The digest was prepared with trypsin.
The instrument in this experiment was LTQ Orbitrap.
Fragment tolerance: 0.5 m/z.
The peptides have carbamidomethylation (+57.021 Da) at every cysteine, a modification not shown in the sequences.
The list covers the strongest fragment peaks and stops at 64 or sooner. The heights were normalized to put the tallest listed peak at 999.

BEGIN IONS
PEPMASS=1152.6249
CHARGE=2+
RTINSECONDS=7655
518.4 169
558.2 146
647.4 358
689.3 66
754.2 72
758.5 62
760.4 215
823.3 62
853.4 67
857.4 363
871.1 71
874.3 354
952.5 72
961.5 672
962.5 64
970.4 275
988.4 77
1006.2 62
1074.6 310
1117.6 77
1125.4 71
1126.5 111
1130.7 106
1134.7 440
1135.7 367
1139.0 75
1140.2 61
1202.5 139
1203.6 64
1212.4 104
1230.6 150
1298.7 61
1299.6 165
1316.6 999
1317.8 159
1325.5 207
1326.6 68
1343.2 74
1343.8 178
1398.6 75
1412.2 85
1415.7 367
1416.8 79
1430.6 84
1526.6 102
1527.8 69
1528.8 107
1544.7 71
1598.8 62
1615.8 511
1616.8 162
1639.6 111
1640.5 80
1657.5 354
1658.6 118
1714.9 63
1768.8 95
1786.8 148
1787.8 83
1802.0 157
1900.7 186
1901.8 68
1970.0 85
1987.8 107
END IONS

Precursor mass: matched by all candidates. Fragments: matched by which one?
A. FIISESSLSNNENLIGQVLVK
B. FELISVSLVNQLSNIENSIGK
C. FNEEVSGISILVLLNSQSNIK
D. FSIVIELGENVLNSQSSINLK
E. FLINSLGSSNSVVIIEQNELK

Choice B, FELISVSLVNQLSNIENSIGK. b and y ions matched: 1 for A, 23 for B, 2 for C, 5 for D and 4 for E.

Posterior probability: 0.99
Fragment matches:
* 518.4 = y5
* 647.4 = y6
* 760.4 = y7
* 874.3 = y8
* 961.5 = y9
* 1074.6 = y10
* 1202.5 = y11
* 1316.6 = y12
* 1415.7 = y13
* 1528.8 = y14
* 1615.8 = y15
* 1714.9 = y16
* 1802.0 = y17
* 689.3 = b6
* 988.4 = b9
* 1230.6 = b11
* 1343.8 = b12
* 1430.6 = b13
* 1544.7 = b14
* 1786.8 = b16
* 1900.7 = b17
* 1987.8 = b18
* 1298.7 = y12-18
* 1299.6 = y12-17
* 1398.6 = y13-17
* 1598.8 = y15-17
* 758.5 = b7-18
* 970.4 = b9-18
* 1768.8 = b16-18
* 1970.0 = b18-18
* 962.5 = y9 iso1
* 1203.6 = y11 iso1
* 1317.8 = y12 iso1
* 1416.8 = y13 iso1
* 1616.8 = y15 iso1
* 1787.8 = b16 iso1
* 1901.8 = b17 iso1